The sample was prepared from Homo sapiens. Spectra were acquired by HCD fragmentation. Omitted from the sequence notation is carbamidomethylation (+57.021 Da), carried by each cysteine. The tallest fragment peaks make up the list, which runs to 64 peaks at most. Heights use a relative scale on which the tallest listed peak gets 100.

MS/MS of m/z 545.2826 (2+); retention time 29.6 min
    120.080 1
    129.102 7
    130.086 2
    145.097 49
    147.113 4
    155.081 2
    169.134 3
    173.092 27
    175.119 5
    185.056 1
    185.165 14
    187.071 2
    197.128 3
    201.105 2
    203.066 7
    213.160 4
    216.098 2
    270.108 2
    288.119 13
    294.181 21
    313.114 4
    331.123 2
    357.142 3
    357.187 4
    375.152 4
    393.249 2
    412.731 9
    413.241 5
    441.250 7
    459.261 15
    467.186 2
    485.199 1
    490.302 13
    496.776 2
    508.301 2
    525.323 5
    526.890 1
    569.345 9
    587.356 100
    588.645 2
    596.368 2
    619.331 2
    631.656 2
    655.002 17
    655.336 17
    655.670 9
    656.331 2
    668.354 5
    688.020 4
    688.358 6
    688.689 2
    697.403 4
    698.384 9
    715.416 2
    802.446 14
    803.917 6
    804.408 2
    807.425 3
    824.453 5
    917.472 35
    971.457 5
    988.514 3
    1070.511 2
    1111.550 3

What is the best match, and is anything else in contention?
- TADSQPPVFK - 99%

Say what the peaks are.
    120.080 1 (immonium F)
    129.102 7 (y1-H2O)
    130.086 2 (y1-NH3)
    145.097 49 (a2)
    147.113 4 (y1)
    155.081 2 (b2-H2O)
    169.134 3 (int(PV-CO))
    173.092 27 (b2)
    175.119 5 (unknown)
    185.056 1 (int(DS-H2O))
    185.165 14 (unknown)
    187.071 2 (int(AD))
    197.128 3 (int(PV))
    201.105 2 (unknown)
    203.066 7 (int(DS))
    213.160 4 (unknown)
    216.098 2 (int(SQ))
    270.108 2 (b3-H2O)
    288.119 13 (b3)
    294.181 21 (y2)
    313.114 4 (int(DSQ-H2O))
    331.123 2 (int(DSQ))
    357.142 3 (b4-H2O)
    357.187 4 (unknown)
    375.152 4 (b4)
    393.249 2 (y3)
    412.731 9 (unknown)
    413.241 5 (unknown)
    441.250 7 (int(PPVF))
    459.261 15 (unknown)
    467.186 2 (unknown)
    485.199 1 (b5-H2O)
    490.302 13 (y4)
    496.776 2 (unknown)
    508.301 2 (unknown)
    525.323 5 (unknown)
    526.890 1 (unknown)
    569.345 9 (unknown)
    587.356 100 (y5)
    588.645 2 (unknown)
    596.368 2 (unknown)
    619.331 2 (unknown)
    631.656 2 (unknown)
    655.002 17 (unknown)
    655.336 17 (unknown)
    655.670 9 (unknown)
    656.331 2 (unknown)
    668.354 5 (unknown)
    688.020 4 (unknown)
    688.358 6 (unknown)
    688.689 2 (unknown)
    697.403 4 (unknown)
    698.384 9 (y6-NH3)
    715.416 2 (y6)
    802.446 14 (y7)
    803.917 6 (unknown)
    804.408 2 (unknown)
    807.425 3 (unknown)
    824.453 5 (unknown)
    917.472 35 (y8)
    971.457 5 (unknown)
    988.514 3 (y9)
    1070.511 2 (unknown)
    1111.550 3 (unknown)

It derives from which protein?
Transcription intermediary factor 1-beta (TRIM28, Q13263), residues 498 to 507.

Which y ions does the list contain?
y1, y2, y3, y4, y5, y6, y7, y8 and y9.